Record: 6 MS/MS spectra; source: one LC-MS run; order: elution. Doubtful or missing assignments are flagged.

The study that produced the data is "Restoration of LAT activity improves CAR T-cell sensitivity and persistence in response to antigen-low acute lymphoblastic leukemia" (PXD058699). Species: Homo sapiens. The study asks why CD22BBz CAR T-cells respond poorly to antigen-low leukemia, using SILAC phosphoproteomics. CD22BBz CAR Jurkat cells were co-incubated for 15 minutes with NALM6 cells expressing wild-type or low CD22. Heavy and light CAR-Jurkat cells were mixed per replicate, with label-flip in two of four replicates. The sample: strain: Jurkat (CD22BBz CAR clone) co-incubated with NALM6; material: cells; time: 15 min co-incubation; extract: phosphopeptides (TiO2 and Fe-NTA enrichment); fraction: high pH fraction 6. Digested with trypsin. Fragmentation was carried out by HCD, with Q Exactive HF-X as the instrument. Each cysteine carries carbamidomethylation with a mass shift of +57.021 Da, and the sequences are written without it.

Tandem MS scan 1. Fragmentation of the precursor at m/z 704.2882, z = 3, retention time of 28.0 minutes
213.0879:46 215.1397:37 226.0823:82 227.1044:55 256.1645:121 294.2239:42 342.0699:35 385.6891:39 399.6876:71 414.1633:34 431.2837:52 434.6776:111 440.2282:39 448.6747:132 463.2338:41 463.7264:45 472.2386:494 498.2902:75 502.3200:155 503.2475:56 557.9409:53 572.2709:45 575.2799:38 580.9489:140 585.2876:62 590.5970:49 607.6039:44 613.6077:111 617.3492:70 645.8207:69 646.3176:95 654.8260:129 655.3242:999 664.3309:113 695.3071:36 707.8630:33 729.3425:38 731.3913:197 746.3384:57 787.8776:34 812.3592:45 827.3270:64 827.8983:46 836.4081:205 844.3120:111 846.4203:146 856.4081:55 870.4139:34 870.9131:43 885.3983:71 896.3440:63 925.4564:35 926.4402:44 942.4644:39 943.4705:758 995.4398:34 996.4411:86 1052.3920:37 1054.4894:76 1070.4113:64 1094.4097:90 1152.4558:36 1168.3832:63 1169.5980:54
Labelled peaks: y8 (943.4705), y8^2 (472.2386), y14-H3PO4^2 (836.4081), y6 (731.3913), y4 (502.3200), y7 (846.4203), b7-H3PO4 (844.3120), y14^2 (885.3983), y5 (617.3492), b9-H3PO4 (1070.4113), internal PCR[Label:13C(6)]T[Phospho]PE (827.3270), b9 (1168.3832), y10^2 (585.2876), internal PE (227.1044), y3 (431.2837), y14^3 (590.5970), internal PD (213.0879), y8-NH3^2 (463.7264), y8-NH3 (926.4402), y2 (294.2239), y8-H2O^2 (463.2338), y8-H2O (925.4564), b3 (342.0699), y13-H3PO4^2 (787.8776), y12-H3PO4^2 (707.8630)
Top hit: SSS[Phospho]PCR[Label:13C(6)]T[Phospho]PEPDNDAHLR[Label:13C(6)], probability 55%; else S[Phospho]SSPCR[Label:13C(6)]T[Phospho]PEPDNDAHLR[Label:13C(6)], probability 20%; else SS[Phospho]SPCR[Label:13C(6)]T[Phospho]PEPDNDAHLR[Label:13C(6)], probability 20%
Protein match: Ubiquitin carboxyl-terminal hydrolase 20 (USP20, Q9Y2K6) | Position in protein: 371-387 | Taxon: Homo sapiens | Measured neutral mass: 2109.843 Da

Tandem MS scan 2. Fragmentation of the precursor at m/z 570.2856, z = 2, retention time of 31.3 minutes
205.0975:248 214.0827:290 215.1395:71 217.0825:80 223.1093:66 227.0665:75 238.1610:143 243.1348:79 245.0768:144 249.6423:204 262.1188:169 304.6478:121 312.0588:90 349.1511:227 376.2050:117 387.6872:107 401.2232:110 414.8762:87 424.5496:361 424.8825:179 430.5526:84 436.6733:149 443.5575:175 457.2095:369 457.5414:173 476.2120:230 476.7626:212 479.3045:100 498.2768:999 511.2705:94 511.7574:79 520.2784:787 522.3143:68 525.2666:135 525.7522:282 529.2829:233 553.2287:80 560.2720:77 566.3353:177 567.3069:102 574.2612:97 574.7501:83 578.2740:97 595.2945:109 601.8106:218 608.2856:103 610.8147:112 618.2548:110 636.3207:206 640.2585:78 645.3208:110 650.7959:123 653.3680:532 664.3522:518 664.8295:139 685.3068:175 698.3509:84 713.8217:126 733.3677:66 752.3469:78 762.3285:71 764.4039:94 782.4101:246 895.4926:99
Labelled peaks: y6 (653.3680), y7 (782.4101), y5 (566.3353), b2 (245.0768), y4 (479.3045), y8 (895.4926), y7-H2O (764.4039), a2 (217.0825), b2-H2O (227.0665)
Top hit: EDLESSGLQR[Label:13C(6)], probability 90%
Protein match: Jupiter microtubule associated homolog 1 (JPT1, Q9UK76) | Position in protein: 75-84 | Taxon: Homo sapiens | Measured neutral mass: 1138.557 Da | Stretches of unproven order: E1-D2, G7-R10

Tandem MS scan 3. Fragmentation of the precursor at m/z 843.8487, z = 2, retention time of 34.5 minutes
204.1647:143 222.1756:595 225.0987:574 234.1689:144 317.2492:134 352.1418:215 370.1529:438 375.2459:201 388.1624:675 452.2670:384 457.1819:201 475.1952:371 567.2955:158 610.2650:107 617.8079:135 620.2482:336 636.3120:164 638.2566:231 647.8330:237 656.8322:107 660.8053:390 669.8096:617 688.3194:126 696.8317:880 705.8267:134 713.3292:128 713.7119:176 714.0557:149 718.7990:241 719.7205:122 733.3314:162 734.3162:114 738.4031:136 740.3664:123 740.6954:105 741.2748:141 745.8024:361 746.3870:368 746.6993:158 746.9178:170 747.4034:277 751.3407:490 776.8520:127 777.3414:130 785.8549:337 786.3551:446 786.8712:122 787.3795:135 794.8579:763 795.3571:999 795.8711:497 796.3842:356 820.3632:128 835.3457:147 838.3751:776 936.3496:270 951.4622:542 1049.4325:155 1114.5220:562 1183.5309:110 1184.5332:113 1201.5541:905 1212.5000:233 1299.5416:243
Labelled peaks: parent-H3PO4^2 iso1 (795.3571), y11-H3PO4 (1201.5541), y8-H3PO4 (838.3751), parent-H3PO4^2 (794.8579), b3 (388.1624), y12-H3PO4^2 (669.8096), y2 (222.1756), internal SH (225.0987), y10-H3PO4 (1114.5220), y9-H3PO4 (951.4622), b6 (751.3407), b3-H2O (370.1529), y4 (452.2670), b4 (475.1952), b5-H2O (620.2482), y8 (936.3496), y11 (1299.5416), y12^2 (718.7990), y10 (1212.5000), b5 (638.2566), b4-H2O (457.1819), y6-H2O (636.3120), b6-H2O (733.3314), y5 (567.2955), y9 (1049.4325), y2-H2O (204.1647), y13-H3PO4^2 (713.3292), b7-H3PO4 (820.3632), a5 (610.2650)
Top hit: YSHSYLS[Phospho]DSDTEAK[Label:2H(4)], probability 65%; else YSHSYLSDS[Phospho]DTEAK[Label:2H(4)], probability 35%
Protein match: Unconventional myosin-XVIIIa (MYO18A, Q92614) | Position in protein: 2035-2048 | Taxon: Homo sapiens | Measured neutral mass: 1685.683 Da

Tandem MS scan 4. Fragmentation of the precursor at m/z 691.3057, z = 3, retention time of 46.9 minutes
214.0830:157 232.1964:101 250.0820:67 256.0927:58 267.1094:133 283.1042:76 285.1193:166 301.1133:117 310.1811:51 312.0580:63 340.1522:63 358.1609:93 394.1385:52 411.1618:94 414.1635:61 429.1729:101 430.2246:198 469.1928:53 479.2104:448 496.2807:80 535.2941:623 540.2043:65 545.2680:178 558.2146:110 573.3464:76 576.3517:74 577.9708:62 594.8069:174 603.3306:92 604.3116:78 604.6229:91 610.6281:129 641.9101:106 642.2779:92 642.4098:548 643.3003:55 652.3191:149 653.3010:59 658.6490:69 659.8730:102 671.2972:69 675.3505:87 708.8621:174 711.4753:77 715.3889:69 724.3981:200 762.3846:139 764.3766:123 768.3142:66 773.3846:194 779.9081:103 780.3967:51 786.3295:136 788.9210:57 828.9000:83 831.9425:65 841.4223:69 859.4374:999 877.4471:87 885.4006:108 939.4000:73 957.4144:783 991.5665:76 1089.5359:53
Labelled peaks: y8-H3PO4 (859.4374), y8 (957.4144), y4 (535.2941), y8^2 (479.2104), y13-H3PO4^2 (724.3981), y8-H3PO4^2 (430.2246), y13^2 (773.3846), y9^2 (545.2680), y10^2 (594.8069), y12^2 (708.8621), b3-H3PO4 (214.0830), y11^2 (652.3191), y7-H3PO4 (762.3846), b8-H3PO4 (786.3295), y13-H2O^2 (764.3766), b4-H3PO4 (301.1133), b6-H3PO4 (558.2146), b9-H3PO4 (885.4006), y12-H3PO4^2 (659.8730), b5-H3PO4 (429.1729), internal VK[Label:2H(4)] (232.1964), internal ELD (358.1609), y11-H3PO4^2 (603.3306), y6-H3PO4 (675.3505), y14-NH3^2 (828.9000), y9-H3PO4^2 (496.2807), y5-H3PO4 (604.3116), y9-H3PO4 (991.5665), y8-H2O (939.4000), b7-H3PO4 (671.2972), parent-H3PO4^3 (658.6490), y15-H3PO4^2 (831.9425), internal ELD-H2O (340.1522), b3 (312.0580), y9 (1089.5359), y2 (310.1811)
Top hit: S[Phospho]GSSQELDVK[Label:2H(4)]PSAS[Phospho]PQER[Label:13C(6)], probability 50%; else SGS[Phospho]SQELDVK[Label:2H(4)]PSAS[Phospho]PQER[Label:13C(6)], probability 45%
Protein match: Serine/arginine repetitive matrix protein 2 (SRRM2, Q9UQ35) | Position in protein: 1539-1556 | Taxon: Homo sapiens | Measured neutral mass: 2070.895 Da

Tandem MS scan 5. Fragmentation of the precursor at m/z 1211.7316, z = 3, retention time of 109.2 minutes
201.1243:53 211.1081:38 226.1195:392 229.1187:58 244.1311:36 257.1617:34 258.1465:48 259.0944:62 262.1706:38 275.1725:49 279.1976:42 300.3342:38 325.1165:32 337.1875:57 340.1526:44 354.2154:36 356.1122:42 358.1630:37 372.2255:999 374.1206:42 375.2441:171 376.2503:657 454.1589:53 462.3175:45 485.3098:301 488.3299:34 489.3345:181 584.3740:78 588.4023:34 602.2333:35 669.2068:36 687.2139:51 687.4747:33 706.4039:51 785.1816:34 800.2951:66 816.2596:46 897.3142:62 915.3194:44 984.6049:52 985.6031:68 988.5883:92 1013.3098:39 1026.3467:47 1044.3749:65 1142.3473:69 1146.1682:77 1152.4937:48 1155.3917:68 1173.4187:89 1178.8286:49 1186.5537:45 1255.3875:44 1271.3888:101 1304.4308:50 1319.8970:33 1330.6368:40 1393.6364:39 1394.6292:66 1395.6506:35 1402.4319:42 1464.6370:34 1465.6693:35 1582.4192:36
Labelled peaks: y3 (372.2255), internal PQ (226.1195), y4 (485.3098), b10 (1271.3888), b10-H3PO4 (1173.4187), y5 (584.3740), b9 (1142.3473), b7-H3PO4 (800.2951), b9-H3PO4 (1044.3749), internal EE (259.0944), b2 (229.1187), a2 (201.1243), y2 (275.1725), y2-NH3 (258.1465), b8-H3PO4 (915.3194), b3-H2O (340.1526), b11 (1402.4319), internal EED (374.1206), internal EED-H2O (356.1122), b8 (1013.3098), b2-H2O (211.1081), b3 (358.1630), y3-H2O (354.2154), b5 (602.2333), y13-H3PO4 (1464.6370), y2-H2O (257.1617)
Top hit: EVEEDS[Phospho]EDEEMS[Phospho]EDEEDDS[Phospho]S[Phospho]GEEVVIPQK, probability 90%
Protein match: Nucleolin (NCL, P19338) | Position in protein: 23-51 | Taxon: Homo sapiens | Measured neutral mass: 3632.173 Da | Stretches of unproven order: E1-V2, E4-D5, S6-D8, S12-V24, Q28-K29

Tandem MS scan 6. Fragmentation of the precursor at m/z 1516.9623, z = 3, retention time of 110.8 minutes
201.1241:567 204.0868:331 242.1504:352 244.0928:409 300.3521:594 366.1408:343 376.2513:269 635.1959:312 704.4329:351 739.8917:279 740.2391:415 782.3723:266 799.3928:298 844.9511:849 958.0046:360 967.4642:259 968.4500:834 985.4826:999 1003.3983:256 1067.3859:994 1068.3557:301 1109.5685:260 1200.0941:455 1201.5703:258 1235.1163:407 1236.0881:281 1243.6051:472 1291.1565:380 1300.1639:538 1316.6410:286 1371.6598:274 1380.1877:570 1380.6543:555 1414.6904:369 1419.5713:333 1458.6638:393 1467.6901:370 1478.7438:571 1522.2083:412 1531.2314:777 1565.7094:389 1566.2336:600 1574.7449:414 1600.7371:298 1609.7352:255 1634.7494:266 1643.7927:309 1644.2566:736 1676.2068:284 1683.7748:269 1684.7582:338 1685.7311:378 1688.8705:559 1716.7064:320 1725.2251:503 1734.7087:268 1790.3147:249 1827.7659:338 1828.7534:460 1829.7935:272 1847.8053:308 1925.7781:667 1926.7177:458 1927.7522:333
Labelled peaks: b8 (985.4826), y9 (1067.3859), b14^2 (844.9511), b8-NH3 (968.4500), b26^2 (1531.2314), b27-NH3^2 (1566.2336), b12 (1478.7438), b23^2 (1380.1877), b2 (201.1241), b14 (1688.8705), b22^2 (1300.1639), b21^2 (1243.6051), b20^2 (1200.0941), y6 (740.2391), b27^2 (1574.7449), b26-H2O^2 (1522.2083), internal EN (244.0928), b21-NH3^2 (1235.1163), b25-NH3^2 (1458.6638), b22-H2O^2 (1291.1565), b24-H2O^2 (1414.6904), b16^2 (958.0046), internal LQ (242.1504), internal PPHR[Label:13C(6)]PI (704.4329), b7 (799.3928), b11 (1316.6410), b12^2 (739.8917), b23-NH3^2 (1371.6598), b7-NH3 (782.3723), b19-H2O^2 (1109.5685), b8-H2O (967.4642)
Top hit: SLLQENNWPPHR[Label:13C(6)]PIPEYGTYSLCSSQSS[Phospho]S[Phospho]PTEM[Oxidation]DENES, probability 35%; else SLLQENNWPPHR[Label:13C(6)]PIPEYGTYSLCSSQS[Phospho]SS[Phospho]PTEM[Oxidation]DENES, probability 15%; else SLLQENNWPPHR[Label:13C(6)]PIPEYGTYSLCSSQSSS[Phospho]PTEM[Oxidation]DENES[Phospho], probability 10%; else SLLQENNWPPHR[Label:13C(6)]PIPEYGTYSLCS[Phospho]SQSSS[Phospho]PTEM[Oxidation]DENES, probability 5%; else something unlisted, probability 35%
Measured neutral mass: 4547.865 Da